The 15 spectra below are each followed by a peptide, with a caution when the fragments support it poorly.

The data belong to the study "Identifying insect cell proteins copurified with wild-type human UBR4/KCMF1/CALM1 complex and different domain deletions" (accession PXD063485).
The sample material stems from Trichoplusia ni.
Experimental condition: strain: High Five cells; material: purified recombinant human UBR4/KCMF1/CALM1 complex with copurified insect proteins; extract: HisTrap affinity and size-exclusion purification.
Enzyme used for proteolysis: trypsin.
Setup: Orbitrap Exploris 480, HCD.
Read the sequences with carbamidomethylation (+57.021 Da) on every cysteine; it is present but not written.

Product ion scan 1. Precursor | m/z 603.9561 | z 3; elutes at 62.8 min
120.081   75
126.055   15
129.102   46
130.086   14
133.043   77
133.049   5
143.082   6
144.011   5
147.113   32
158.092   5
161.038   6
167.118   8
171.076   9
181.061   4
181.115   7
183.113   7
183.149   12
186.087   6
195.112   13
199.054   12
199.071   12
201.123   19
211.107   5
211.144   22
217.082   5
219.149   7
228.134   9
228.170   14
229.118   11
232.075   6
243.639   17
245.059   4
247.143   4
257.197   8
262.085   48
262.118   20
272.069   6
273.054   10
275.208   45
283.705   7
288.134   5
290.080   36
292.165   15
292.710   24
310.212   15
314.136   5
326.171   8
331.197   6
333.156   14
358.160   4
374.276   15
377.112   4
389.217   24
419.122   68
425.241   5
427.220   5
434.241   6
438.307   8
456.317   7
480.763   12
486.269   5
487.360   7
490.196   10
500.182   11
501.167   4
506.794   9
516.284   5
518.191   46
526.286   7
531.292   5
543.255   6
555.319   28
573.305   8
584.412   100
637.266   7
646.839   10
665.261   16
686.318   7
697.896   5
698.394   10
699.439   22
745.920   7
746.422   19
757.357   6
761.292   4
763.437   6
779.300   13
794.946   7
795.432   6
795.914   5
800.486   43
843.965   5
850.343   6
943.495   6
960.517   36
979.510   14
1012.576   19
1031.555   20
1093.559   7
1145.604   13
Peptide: CEEVFNACTDPLVKK
Posterior probability: 0.99
Next best: none
Elemental formula: C77H124N20O26S2; Cleavages seen: 13 of 14; Precursor neutral mass: 1808.846 Da
Peaks accounted for:
ion	m/z
F immonium	120.08
y1-H2O	129.10
y1-NH3	130.09
a1	133.04
y1	147.11
internal NA-CO	158.09
internal PL-CO	183.15
internal NA	186.09
internal TD-H2O	199.07
internal EV-CO	201.12
internal EV-H2O	211.11
internal PL	211.14
internal TD	217.08
internal VF-CO	219.15
internal VK	228.17
internal EV	229.12
internal AC	232.08
internal VF	247.14
y2-H2O	257.20
a2	262.09
internal FN	262.12
b2-H2O	272.07
y2	275.21
b2	290.08
y5++	292.71
internal PLV	310.21
internal TDP	314.14
internal DPL	326.17
internal FNA	333.16
internal EEV	358.16
y3	374.28
internal CTD	377.11
b3	419.12
internal DPLV	425.24
internal TDPL	427.22
internal PLVK	438.31
y8++	480.76
y4	487.36
a4	490.20
b4-H2O	500.18
y9++	516.28
b4	518.19
y10++	573.31
y5	584.41
a5	637.27
y11++	646.84
b5	665.26
y6	699.44
b6-H2O	761.29
b6	779.30
y7	800.49
b7	850.34
y8-NH3	943.50
y8	960.52
y9	1031.56
y10	1145.60

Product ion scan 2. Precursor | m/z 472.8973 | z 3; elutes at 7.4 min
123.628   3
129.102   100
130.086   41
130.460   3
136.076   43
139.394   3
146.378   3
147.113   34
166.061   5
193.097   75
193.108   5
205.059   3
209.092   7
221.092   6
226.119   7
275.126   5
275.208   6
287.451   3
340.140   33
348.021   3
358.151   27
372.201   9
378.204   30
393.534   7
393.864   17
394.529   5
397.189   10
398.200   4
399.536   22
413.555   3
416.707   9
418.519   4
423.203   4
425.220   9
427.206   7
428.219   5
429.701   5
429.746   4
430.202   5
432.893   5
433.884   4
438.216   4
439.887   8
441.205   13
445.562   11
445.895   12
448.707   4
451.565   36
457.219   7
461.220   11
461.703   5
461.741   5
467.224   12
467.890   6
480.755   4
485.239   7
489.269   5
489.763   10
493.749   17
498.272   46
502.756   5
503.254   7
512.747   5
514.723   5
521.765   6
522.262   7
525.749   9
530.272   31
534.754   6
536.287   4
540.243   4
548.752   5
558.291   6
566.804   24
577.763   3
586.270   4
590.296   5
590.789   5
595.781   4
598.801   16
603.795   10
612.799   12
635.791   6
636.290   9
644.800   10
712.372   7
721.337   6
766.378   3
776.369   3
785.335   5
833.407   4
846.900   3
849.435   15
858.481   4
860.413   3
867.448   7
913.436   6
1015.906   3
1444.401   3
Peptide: GYHHRTEM[+15.9949]NKK
Posterior probability: 0.99
Next best: none
Elemental formula: C59H93N21O18S; Cleavages seen: 8 of 10; Protein: 60S ribosomal protein L3 (LOC113506956, A0A7E5WYP5); Precursor neutral mass: 1415.670 Da
Peaks accounted for:
ion	m/z
y1-H2O	129.10
y1-NH3	130.09
Y immonium	136.08
y1	147.11
a2	193.10
b2	221.09
y2	275.21
b3-H2O	340.14
b3	358.15
y9+++	399.54
y7-CH4SO++	429.75
b7++	441.21
parent-CH4SO+++	451.57
y7++	461.74
parent-NH3+++	467.22
y8-CH4SO++	498.27
b8++	514.72
y8++	530.27
y4	536.29
y9-CH4SO++	566.80
y9++	598.80
b10++	635.79
y6	766.38
y7-CH4SO	858.48

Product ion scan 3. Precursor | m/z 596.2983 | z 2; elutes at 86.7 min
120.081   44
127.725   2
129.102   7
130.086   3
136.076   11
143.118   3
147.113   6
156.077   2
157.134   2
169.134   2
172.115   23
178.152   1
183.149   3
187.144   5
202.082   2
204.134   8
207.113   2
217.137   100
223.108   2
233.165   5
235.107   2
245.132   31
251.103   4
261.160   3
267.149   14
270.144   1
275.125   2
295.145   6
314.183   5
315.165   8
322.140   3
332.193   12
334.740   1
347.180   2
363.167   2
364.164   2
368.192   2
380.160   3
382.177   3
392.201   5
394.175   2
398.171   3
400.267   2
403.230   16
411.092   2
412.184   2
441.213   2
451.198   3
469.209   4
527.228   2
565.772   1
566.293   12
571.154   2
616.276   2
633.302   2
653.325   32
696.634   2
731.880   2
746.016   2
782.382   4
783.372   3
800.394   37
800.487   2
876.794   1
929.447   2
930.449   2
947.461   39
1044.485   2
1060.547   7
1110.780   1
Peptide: MLFFSYAQGK
Posterior probability: 0.99
Next best: none
Elemental formula: C57H82N12O14S; Cleavages seen: 9 of 9; Protein: Protein purity of essence (LOC113494523, A0A7E5VK81); Precursor neutral mass: 1190.582 Da
Peaks accounted for:
ion	m/z
F immonium	120.08
y1-H2O	129.10
y1-NH3	130.09
Y immonium	136.08
y1	147.11
y2	204.13
internal FS-CO	207.11
a2	217.14
internal SY-CO	223.11
internal LF-CO	233.17
internal FS	235.11
b2	245.13
internal SY	251.10
internal LF	261.16
internal FF-CO	267.15
internal FF	295.15
y3-H2O	314.18
y3-NH3	315.17
internal SYA	322.14
y3	332.19
internal YAQ	363.17
internal FFS-H2O	364.16
internal FSY-H2O	380.16
internal FFS	382.18
b3	392.20
internal FSY	398.17
y4	403.23
internal FSYA	469.21
y5	566.29
y6	653.33
y7-H2O	782.38
y7-NH3	783.37
y7	800.39
y8-H2O	929.45
y8-H2O isotope	930.45
y8	947.46
y9	1060.55

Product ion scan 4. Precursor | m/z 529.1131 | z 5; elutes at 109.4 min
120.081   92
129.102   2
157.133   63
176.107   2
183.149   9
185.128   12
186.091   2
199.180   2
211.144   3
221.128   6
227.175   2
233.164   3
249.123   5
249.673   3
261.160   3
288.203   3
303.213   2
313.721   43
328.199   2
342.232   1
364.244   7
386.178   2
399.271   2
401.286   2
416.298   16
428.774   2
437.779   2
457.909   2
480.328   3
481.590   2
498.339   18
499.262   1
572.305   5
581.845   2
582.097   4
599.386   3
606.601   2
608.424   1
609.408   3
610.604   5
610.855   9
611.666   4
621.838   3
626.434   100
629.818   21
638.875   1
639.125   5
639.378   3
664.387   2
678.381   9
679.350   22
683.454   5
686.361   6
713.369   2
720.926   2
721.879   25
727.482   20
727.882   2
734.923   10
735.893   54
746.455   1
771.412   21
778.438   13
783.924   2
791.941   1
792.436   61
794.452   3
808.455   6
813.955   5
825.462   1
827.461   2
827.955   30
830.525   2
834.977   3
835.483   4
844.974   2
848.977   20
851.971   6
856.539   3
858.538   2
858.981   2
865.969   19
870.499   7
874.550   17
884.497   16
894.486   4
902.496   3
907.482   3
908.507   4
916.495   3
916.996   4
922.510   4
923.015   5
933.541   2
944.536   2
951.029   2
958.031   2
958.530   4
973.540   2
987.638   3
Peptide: ALDNRLFNVRQDVLLFTPILRK
Posterior probability: 0.90
Next best: none
Elemental formula: C121H201N35O31; Cleavages seen: 9 of 21; Protein: Nuclear pore complex protein Nup85 (LOC113492237, A0A7E5VAW0); Precursor neutral mass: 2640.529 Da
Peaks accounted for:
ion	m/z
F immonium	120.08
y1-H2O	129.10
a2	157.13
internal PI-CO	183.15
b2	185.13
internal LL-CO	199.18
internal PI	211.14
internal FT-CO	221.13
internal LL	227.18
internal LF-CO	233.16
internal FT	249.12
internal LF	261.16
y2	303.21
y5++	313.72
y6++	364.24
internal DNR	386.18
y3-NH3	399.27
y3	416.30
y7-H2O++	428.77
y7++	437.78
internal PILR	480.33
b12+++	481.59
internal LDNR	499.26
y5-NH3	609.41
y5	626.43
b12-NH3++	713.37
b12++	721.88
y6	727.48
b13++	771.41
b14++	827.96
y7-H2O	856.54
y7	874.55
b15++	884.50
b16++	958.03
b16++ isotope	958.53
y8	987.64

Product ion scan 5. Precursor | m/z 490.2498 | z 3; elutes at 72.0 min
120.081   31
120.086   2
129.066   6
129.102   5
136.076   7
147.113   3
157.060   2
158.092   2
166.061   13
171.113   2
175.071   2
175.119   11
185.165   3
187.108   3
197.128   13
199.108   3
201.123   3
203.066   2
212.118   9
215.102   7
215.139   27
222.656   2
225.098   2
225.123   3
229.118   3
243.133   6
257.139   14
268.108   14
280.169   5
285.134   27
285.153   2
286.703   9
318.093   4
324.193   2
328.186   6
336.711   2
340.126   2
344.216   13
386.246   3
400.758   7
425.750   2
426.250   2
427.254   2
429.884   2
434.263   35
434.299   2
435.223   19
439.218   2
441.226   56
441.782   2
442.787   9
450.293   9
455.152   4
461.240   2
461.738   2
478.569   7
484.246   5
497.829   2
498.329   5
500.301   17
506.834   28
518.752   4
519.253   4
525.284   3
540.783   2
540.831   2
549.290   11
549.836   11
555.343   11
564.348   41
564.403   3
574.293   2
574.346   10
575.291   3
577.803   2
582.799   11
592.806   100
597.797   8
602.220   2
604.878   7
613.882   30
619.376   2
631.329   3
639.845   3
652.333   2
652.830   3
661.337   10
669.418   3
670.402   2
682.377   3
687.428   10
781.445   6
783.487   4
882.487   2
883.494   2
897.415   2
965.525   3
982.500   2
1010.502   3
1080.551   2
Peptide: FHSDDYIRFLR
Posterior probability: 0.98
Next best: none
Elemental formula: C68H97N19O18; Cleavages seen: 5 of 10; Precursor neutral mass: 1467.728 Da
Peaks accounted for:
ion	m/z
F immonium	120.08
Y immonium	136.08
y1-NH3	158.09
y1	175.12
a2	257.14
b2	285.13
internal SDD	318.09
internal HSD	340.13
y5-NH3++	344.22
y6-NH3++	425.75
y6-NH3++ isotope	426.25
y6++	434.26
y10+++	441.23
internal HSDD	455.15
parent-H2O+++	484.25
y8++	549.29
y4-NH3	574.35
y9++	592.81
b5	602.22
y10-H2O++	652.33
y10-H2O++ isotope	652.83
y10++	661.34
y5-NH3	687.43
y7-NH3	965.53
y8-NH3	1080.55

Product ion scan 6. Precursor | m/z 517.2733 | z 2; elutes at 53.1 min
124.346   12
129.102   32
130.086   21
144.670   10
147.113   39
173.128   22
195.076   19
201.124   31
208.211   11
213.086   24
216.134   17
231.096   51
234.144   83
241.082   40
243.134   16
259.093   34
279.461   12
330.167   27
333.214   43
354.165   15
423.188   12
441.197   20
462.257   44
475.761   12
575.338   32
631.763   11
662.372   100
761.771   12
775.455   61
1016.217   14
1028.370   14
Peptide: EELSLEVSK
Posterior probability: 0.99
Next best: none
Elemental formula: C44H76N10O18; Cleavages seen: 7 of 8; Protein: Augmin complex subunit dgt3 (LOC113502465, A0A7E5WGL1); Precursor neutral mass: 1032.532 Da
Peaks accounted for:
ion	m/z
y1-H2O	129.10
y1-NH3	130.09
y1	147.11
internal LS-CO	173.13
internal LS	201.12
y2-H2O	216.13
a2	231.10
y2	234.14
b2-H2O	241.08
internal EL	243.13
b2	259.09
internal ELS	330.17
y3	333.21
b3-H2O	354.17
b4-H2O	441.20
y4	462.26
y5	575.34
y6	662.37
y7	775.46

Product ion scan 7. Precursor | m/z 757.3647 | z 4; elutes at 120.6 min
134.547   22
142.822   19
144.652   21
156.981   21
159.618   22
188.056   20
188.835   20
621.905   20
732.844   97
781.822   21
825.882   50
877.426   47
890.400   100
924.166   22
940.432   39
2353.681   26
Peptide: TERDRIGTMSTSEWEVATVYMAFAFK
Posterior probability: 0.60
Next best: something else (0.40)
Precursor neutral mass: 3025.430 Da
Peaks accounted for:
ion	m/z
b13++	732.84
b14++	825.88
y7	877.43
b15++	890.40

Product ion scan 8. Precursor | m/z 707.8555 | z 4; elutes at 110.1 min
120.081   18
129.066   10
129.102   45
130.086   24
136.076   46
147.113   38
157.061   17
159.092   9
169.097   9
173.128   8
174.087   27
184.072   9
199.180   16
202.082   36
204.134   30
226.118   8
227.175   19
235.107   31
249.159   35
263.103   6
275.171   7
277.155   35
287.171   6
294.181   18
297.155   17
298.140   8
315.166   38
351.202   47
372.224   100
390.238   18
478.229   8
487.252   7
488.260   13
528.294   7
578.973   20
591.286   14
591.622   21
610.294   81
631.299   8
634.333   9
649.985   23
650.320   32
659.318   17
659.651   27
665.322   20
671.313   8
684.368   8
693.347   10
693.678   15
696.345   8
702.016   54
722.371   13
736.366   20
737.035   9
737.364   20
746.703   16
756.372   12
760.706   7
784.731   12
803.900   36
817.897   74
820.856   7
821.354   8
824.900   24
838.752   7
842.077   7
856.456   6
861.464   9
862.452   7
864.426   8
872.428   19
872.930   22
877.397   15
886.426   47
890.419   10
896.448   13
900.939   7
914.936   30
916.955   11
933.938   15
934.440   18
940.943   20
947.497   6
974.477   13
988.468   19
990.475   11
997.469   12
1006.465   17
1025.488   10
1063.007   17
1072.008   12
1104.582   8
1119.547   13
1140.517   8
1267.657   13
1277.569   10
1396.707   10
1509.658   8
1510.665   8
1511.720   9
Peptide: NSLYIILMTMHDEPDLIRADDPAGK
Posterior probability: 0.99
Next best: none
Elemental formula: C123H198N32O40S2; Cleavages seen: 18 of 24; Protein: Conserved oligomeric Golgi complex subunit 5 (LOC113493798, A0A7E5VH32); Precursor neutral mass: 2827.393 Da
Peaks accounted for:
ion	m/z
y1-H2O	129.10
y1-NH3	130.09
Y immonium	136.08
y1	147.11
a2	174.09
b2-H2O	184.07
b2	202.08
y2	204.13
internal PAG	226.12
y3	275.17
a3	287.17
b3-H2O	297.16
b3-NH3	298.14
b3	315.17
y4	372.22
internal LYI	390.24
b4	478.23
y5	487.25
y10++	528.29
y12++	634.33
y18+++	671.31
y20+++	746.70
y14++	756.37
y15++	824.90
y22+++	838.75
y16++	890.42
y17++	940.94
y18++	1006.47
y19++	1063.01
y20++	1119.55
y12	1267.66
y13	1396.71
y14	1511.72

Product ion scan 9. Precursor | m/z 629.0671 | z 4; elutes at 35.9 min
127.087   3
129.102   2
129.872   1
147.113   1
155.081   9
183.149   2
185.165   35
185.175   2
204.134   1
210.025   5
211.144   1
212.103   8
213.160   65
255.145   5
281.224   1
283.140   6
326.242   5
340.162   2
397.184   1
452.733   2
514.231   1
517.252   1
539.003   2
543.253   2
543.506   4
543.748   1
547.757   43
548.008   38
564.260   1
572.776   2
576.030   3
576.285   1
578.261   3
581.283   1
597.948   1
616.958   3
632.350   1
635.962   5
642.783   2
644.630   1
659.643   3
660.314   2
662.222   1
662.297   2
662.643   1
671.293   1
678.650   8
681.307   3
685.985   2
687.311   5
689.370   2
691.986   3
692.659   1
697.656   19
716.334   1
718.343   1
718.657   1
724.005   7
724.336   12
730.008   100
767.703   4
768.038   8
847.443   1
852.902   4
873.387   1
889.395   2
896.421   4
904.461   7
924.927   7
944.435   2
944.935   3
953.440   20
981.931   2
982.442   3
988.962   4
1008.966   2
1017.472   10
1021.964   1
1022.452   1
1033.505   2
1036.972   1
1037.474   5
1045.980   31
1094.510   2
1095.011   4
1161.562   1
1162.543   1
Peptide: IVIPGGAGGSGSRNEQEGGTGQRGSGK
Posterior probability: 0.99
Next best: none
Elemental formula: C100H169N37O39; Cleavages seen: 17 of 26; Protein: Ankyrin repeat domain-containing protein 11 isoform X2 (LOC113494010, A0A7E5VI35); Precursor neutral mass: 2512.239 Da
Peaks accounted for:
ion	m/z
internal PG-CO	127.09
y1-H2O	129.10
y1	147.11
internal PG	155.08
internal IP-CO	183.15
a2	185.17
y2	204.13
internal IP	211.14
internal PGG	212.10
b2	213.16
internal PGGA	283.14
b3	326.24
internal PGGAG	340.16
internal PGGAGG	397.18
y10++	452.73
y11++	517.25
y24++++	547.76
y24++++ isotope	548.01
y12-NH3++	572.78
y25++++	576.03
y25++++ isotope	576.29
y12++	581.28
y18+++	597.95
y19+++	616.96
y6	632.35
y20+++	635.96
y21+++	659.64
y22+++	678.65
y7	689.37
y23+++	697.66
y24+++	730.01
y25+++	767.70
y25+++ isotope	768.04
y9	847.44
y17++	852.90
y18++	896.42
y10	904.46
y19++	924.93
y20-H2O++	944.44
y20-NH3++	944.94
y20++	953.44
y21++	988.96
y22-NH3++	1008.97
y22++	1017.47
y11	1033.51
y23-H2O++	1036.97
y23-NH3++	1037.47
y23++	1045.98
y24++	1094.51
y24++ isotope	1095.01
y12	1161.56

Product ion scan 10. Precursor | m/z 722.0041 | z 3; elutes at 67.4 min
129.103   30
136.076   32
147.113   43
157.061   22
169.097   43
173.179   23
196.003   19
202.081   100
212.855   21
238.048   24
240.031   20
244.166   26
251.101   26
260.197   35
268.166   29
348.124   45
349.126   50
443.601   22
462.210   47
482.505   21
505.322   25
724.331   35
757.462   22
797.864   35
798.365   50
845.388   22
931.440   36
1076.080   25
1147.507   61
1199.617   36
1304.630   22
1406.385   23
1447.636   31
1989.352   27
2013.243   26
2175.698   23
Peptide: SNTPAVFSNVSSQHDLMSDK
Posterior probability: 0.90
Next best: none
Elemental formula: C90H142N26O34S; Cleavages seen: 7 of 19; Protein: Uncharacterized protein LOC113502899 isoform X1 (LOC113502899, A0A7E5WI57); Precursor neutral mass: 2162.990 Da
Peaks accounted for:
ion	m/z
y1-H2O	129.10
y1	147.11
b2	202.08
internal PAV	268.17
y4-H2O	462.21
y13++	724.33
y14++	797.86
y14++ isotope	798.37
y7	845.39
y17++	931.44
y10	1147.51
y13	1447.64

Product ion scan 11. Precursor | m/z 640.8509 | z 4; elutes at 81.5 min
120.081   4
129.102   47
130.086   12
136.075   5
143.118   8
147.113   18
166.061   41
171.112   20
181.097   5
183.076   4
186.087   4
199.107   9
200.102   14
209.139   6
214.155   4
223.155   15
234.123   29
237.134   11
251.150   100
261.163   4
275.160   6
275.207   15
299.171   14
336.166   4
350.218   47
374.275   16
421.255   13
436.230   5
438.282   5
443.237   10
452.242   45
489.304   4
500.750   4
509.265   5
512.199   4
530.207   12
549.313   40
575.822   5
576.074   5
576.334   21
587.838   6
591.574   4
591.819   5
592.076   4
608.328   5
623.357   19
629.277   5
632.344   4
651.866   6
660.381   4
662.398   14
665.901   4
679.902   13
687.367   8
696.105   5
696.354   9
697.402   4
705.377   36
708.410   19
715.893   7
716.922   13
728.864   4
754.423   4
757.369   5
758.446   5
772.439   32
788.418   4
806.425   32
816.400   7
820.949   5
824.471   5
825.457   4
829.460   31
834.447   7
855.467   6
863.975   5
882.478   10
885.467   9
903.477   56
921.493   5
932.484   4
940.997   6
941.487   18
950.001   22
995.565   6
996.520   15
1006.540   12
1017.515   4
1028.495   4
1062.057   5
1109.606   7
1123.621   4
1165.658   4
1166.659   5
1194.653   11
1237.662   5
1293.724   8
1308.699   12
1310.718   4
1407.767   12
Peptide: IHVAQIGDALRALGQNPTESDVKK
Posterior probability: 0.99
Next best: none
Elemental formula: C110H186N34O36; Cleavages seen: 20 of 23; Protein: Myosin-2 essential light chain isoform X1 (LOC113506308, A0A7E5WVS6); Precursor neutral mass: 2559.374 Da
Peaks accounted for:
ion	m/z
y1-H2O	129.10
y1-NH3	130.09
internal VA-CO	143.12
y1	147.11
internal VA	171.11
internal PT-H2O	181.10
internal GQ	186.09
internal PT	199.11
internal AQ	200.10
internal HV-CO	209.14
a2	223.16
internal HV	237.13
b2	251.15
b5++	275.16
y2	275.21
internal VAQ	299.17
b3	350.22
y3	374.28
b4	421.26
internal HVAQ	436.23
y8-H2O++	443.24
y8++	452.24
y4	489.30
y9-NH3++	500.75
y9++	509.27
internal PTESD	530.21
b5	549.31
y5	576.33
b11++	587.84
b12++	623.36
internal PTESDV	629.28
b6	662.40
b13++	679.90
y6-H2O	687.37
y6	705.38
b14++	708.41
b15++	772.44
y7-H2O	788.42
y7	806.43
b16-NH3++	820.95
b16++	829.46
b8	834.45
y16-NH3++	855.47
y16++	863.98
y8-H2O	885.47
y8	903.48
y17++	921.49
y18-H2O++	941.00
y18-NH3++	941.49
y18++	950.00
y19++	1006.54
y9	1017.52
y20-NH3++	1062.06

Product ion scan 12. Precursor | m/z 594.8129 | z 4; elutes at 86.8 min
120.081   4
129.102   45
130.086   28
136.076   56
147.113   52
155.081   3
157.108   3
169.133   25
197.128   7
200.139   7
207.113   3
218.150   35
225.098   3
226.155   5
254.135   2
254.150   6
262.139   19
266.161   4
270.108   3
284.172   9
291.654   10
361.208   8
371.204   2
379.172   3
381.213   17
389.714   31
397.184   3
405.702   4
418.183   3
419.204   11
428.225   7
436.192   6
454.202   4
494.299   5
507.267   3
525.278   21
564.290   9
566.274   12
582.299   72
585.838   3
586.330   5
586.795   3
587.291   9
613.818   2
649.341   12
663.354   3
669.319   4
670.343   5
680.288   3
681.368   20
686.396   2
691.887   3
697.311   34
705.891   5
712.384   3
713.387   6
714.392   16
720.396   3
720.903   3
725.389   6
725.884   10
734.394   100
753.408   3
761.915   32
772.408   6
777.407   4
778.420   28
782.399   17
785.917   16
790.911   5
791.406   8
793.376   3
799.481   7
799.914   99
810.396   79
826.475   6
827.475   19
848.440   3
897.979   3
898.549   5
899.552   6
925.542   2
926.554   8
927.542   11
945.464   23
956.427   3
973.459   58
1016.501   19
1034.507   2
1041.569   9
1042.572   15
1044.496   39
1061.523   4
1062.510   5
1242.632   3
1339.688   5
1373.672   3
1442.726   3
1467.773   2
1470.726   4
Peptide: KPGDLSEELRTALGMPVGPGSHK
Posterior probability: 0.99
Next best: none
Elemental formula: C102H170N30O33S; Cleavages seen: 12 of 22; Protein: Splicing factor 3B subunit 2 (LOC113505020, A0A7E5WRE5); Precursor neutral mass: 2375.222 Da
Peaks accounted for:
ion	m/z
y1-H2O	129.10
y1-NH3	130.09
y1	147.11
internal PG	155.08
internal PV-CO	169.13
internal PV	197.13
internal SH	225.10
b2	226.16
y5-H2O++	254.14
internal PVG	254.15
y2-H2O	266.16
internal PGD	270.11
y2	284.17
y6++	291.65
y3	371.20
internal PGSH	379.17
y8++	389.71
y4	428.23
y5-H2O	507.27
y5	525.28
y6-H2O	564.29
y6	582.30
b11++	613.82
b12++	649.34
y7-H2O	663.35
y7	681.37
b14-H2O++	725.39
b14-NH3++	725.88
b14++	734.39
y8	778.42
b15-H2O++	790.91
b15-NH3++	791.41
b15++	799.91
b16++	848.44
b17++	897.98
b14	1467.77

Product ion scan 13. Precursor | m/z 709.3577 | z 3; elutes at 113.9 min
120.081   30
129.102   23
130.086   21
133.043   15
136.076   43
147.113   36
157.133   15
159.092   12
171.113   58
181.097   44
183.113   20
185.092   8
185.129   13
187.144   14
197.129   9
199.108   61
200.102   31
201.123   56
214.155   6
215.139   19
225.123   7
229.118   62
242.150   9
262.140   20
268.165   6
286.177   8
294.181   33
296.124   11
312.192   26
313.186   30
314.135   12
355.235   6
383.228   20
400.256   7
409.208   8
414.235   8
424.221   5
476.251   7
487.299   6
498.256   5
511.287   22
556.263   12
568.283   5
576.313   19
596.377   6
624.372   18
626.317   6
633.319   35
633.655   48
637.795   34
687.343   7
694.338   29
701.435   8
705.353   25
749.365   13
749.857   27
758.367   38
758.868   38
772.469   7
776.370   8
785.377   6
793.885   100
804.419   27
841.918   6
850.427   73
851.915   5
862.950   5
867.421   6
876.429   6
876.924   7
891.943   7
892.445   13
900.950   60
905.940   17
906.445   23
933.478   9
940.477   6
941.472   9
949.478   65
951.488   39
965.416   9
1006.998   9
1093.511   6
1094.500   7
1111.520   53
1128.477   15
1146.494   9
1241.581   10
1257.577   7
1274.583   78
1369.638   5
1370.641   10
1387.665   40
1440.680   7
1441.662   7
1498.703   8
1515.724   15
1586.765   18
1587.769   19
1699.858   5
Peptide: IDPTLAQLYCFVERSADK
Posterior probability: 0.99
Next best: none
Elemental formula: C94H148N24O30S; Cleavages seen: 15 of 17; Protein: Protein 4.1 homolog isoform X1 (LOC113494423, A0A7E5VJS5); Precursor neutral mass: 2125.051 Da
Peaks accounted for:
ion	m/z
F immonium	120.08
y1-H2O	129.10
y1-NH3	130.09
C(cam) immonium	133.04
Y immonium	136.08
y1	147.11
internal LA-CO	157.13
internal PT-CO	171.11
internal PT-H2O	181.10
internal LA	185.13
internal TL-CO	187.14
internal TL-H2O	197.13
internal PT	199.11
internal AQ	200.10
a2	201.12
internal QL-CO	214.16
internal TL	215.14
b2	229.12
internal QL	242.15
y2	262.14
internal TLA-H2O	268.17
internal TLA	286.18
internal PTL-H2O	294.18
internal DPT-H2O	296.12
internal PTL	312.19
internal LAQ	313.19
internal DPT	314.14
internal PTLA	383.23
b4-H2O	409.21
internal TLAQ	414.24
y8++	476.25
internal PTLAQ	511.29
y9++	556.26
y5	576.31
internal PTLAQL	624.37
y16+++	633.32
y16+++ isotope	633.66
y10++	637.80
y6-H2O	687.34
y11++	694.34
y6	705.35
y12-H2O++	749.37
y12-NH3++	749.86
y12++	758.37
y12++ isotope	758.87
y13-NH3++	785.38
y13++	793.89
y7	804.42
y14-NH3++	841.92
y14++	850.43
y15-H2O++	891.94
y15-NH3++	892.45
y15++	900.95
y8-H2O	933.48
y16-H2O++	940.48
y16++	949.48
y8	951.49
y17++	1007.00
y9-H2O	1093.51
y9-NH3	1094.50
y9	1111.52
y10	1274.58
y11-NH3	1370.64
y11	1387.67
y12-NH3	1498.70
y12	1515.72
y13	1586.77
y13 isotope	1587.77
y14	1699.86

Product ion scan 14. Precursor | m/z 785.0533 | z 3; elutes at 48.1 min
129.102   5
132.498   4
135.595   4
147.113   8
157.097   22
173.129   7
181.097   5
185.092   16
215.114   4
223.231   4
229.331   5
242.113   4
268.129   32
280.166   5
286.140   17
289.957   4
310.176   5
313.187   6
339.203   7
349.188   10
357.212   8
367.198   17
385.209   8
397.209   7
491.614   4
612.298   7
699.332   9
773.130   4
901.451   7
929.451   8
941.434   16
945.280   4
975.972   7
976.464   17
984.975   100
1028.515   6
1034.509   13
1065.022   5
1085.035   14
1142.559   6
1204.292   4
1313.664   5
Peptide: SPTVPTRPEGYQVNQSSQSYK
Posterior probability: 0.99
Next best: none
Elemental formula: C101H157N29O36; Cleavages seen: 9 of 20; Protein: Talin-1 isoform X1 (LOC113499982, A0A7E5W6Y1); Precursor neutral mass: 2352.138 Da
Peaks accounted for:
ion	m/z
y1-H2O	129.10
y1	147.11
a2	157.10
b2	185.09
b3-H2O	268.13
b3	286.14
y2	310.18
a4	357.21
b4-H2O	367.20
b4	385.21
y3	397.21
y5	612.30
y6	699.33
y8	941.43
y17-H2O++	975.97
y17-NH3++	976.46
y17++	984.98
y18++	1034.51
y19++	1085.04

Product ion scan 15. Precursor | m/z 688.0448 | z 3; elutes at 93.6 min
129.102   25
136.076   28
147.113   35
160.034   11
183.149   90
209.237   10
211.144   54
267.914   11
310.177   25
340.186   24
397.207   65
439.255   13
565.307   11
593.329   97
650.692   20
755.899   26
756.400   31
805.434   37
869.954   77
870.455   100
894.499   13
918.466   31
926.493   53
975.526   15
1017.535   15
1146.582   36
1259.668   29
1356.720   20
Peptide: LPIEVAYERGLIDPVSYK
Posterior probability: 0.90
Next best: none
Elemental formula: C96H152N22O28; Cleavages seen: 8 of 17; Protein: Uncharacterized protein LOC113494126 isoform X1 (LOC113494126, A0A7E5VIJ3); Precursor neutral mass: 2061.113 Da
Peaks accounted for:
ion	m/z
y1-H2O	129.10
Y immonium	136.08
y1	147.11
a2	183.15
b2	211.14
y2	310.18
internal PIE	340.19
y3	397.21
internal PIEV	439.26
y5	593.33
y13++	755.90
y13++ isotope	756.40
y14++	805.43
y15++	869.95
y15++ isotope	870.46
y16++	926.49
y11-NH3	1259.67